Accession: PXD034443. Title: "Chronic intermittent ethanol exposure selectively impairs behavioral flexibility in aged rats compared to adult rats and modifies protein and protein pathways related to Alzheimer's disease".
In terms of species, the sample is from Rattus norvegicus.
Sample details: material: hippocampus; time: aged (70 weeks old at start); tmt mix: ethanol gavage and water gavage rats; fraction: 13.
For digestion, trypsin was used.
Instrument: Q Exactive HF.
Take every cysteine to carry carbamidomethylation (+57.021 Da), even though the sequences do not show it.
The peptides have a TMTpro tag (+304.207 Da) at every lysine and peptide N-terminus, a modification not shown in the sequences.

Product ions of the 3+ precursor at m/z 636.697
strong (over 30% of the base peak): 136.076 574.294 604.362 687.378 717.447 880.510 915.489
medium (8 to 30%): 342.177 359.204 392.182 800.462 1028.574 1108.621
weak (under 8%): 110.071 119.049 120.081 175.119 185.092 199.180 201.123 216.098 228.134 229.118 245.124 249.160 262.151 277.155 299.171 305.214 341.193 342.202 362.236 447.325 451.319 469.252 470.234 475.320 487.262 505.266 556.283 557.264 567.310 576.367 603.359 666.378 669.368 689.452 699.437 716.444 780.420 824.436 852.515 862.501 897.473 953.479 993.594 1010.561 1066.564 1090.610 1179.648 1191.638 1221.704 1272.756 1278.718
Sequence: GLELYLDLLSQPSR 99%
Elemental formula: C80[13C]7H143N19[15N]2O26
Calculated monoisotopic mass: 1907.0689 Da
Matched intensity: 94%
Cleavages seen: 13 of 13
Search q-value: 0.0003
Protein match: Glutathione S-transferase theta-2 (Gstt2, P30713)
Protein positions: 2-15
Marked peaks:
  136.076 imm(Y)
  175.119 y1
  185.092 internal PS
  201.123 internal LS
  216.098 internal SQ
  229.118 internal LD
  245.124 y2-NH3
  249.160 internal LY-CO
  262.151 y2
  277.155 internal LY
  305.214 tag ion
  341.193 y3-H2O
  342.177 y3-NH3
  342.202 internal LDL
  359.204 y3
  362.236 b1
  392.182 internal YLD
  447.325 a2
  469.252 y4-H2O
  470.234 y4-NH3
  475.320 b2
  487.262 y4
  505.266 internal LYLD
  556.283 y5-H2O
  557.264 y5-NH3
  574.294 y5
  576.367 a3
  604.362 b3
  669.368 y6-H2O
  687.378 y6
  689.452 a4
  699.437 b4-H2O
  717.447 b4
  800.462 y7
  852.515 a5
  862.501 b5-H2O
  880.510 b5
  897.473 y8-H2O
  915.489 y8
  993.594 b6
  1010.561 y9-H2O
  1028.574 y9
  1090.610 b7-H2O
  1108.621 b7
  1191.638 y10
  1221.704 b8